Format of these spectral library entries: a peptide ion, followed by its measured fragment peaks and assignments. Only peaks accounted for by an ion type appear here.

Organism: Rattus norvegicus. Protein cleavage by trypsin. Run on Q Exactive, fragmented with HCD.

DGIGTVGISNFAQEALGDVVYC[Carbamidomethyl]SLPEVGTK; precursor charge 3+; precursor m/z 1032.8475
147.113 5 y1
185.129 2 int AL
200.104 2 int AQ
227.103 10 int PE
235.144 4 int VY-CO
248.161 3 y2
258.109 8 int QE
258.145 4 a3
263.140 2 int VY
272.124 5 int GDV
286.140 13 b3
305.182 26 y3
314.171 3 int EAL
324.101 4 int YC[Carbamidomethyl]
326.171 6 int PEV
329.146 8 int AQE
349.150 3 int SNF
357.174 6 int ALGD
371.192 3 int EALG
385.208 3 int LGDV
393.123 5 int YC[Carbamidomethyl]S-H2O
404.250 17 y4
411.134 3 int YC[Carbamidomethyl]S
416.213 2 a5
426.197 9 b5-H2O
444.210 6 b5
515.284 4 y5-H2O
525.267 18 b6-H2O
533.290 3 y5
543.277 8 b6
582.289 6 b7-H2O
600.299 6 b7
612.333 7 y6-H2O
630.345 100 y6
685.384 4 a8
713.384 18 b8
743.430 15 y7
782.400 3 b9-H2O
800.418 4 b9
830.466 25 y8
896.447 3 b10-H2O
914.455 4 b10
973.466 2 y9-NH3
990.491 35 y9
1043.516 4 b11-H2O
1044.506 4 b11-NH3
1061.526 11 b11
1114.547 6 b12-H2O
1132.559 11 b12
1135.542 3 y10-H2O
1153.555 64 y10
1234.610 3 y11-H2O
1242.603 3 b13-H2O
1243.613 3 b13-H2O iso1
1252.624 36 y11
1260.622 6 b13
1351.693 7 y12
1372.636 2 b14-NH3
1389.653 7 b14
1442.687 5 b15-H2O
1460.701 12 b15
1466.717 6 y13
1523.742 21 y14
1556.750 2 b16-NH3
1636.811 6 y15
Match confidence: near certain, 99%